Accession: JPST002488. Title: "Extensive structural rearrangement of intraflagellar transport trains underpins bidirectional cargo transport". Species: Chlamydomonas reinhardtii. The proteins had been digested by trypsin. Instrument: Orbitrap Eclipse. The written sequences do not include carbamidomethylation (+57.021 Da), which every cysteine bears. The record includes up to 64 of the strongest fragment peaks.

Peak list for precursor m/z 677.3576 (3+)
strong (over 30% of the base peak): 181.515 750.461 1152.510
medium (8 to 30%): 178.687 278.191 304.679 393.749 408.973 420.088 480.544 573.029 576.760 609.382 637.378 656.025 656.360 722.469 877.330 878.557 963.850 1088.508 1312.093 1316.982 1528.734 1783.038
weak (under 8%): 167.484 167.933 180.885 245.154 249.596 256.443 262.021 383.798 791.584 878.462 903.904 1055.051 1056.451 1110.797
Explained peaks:
1152.510  y10
576.760  y10^2
637.378  b6
750.461  b7
878.557  b8
1088.508  y10-CH4SO
609.382  a6
722.469  a7
656.025  precursor-CH4SO^3
656.360  precursor-CH4SO^3 iso1
Leading candidate: NRGPVILKPSDTSELM(+15.99)EK (prob. 0.60); other (prob. 0.40)
Neutral mass: 2029.051 Da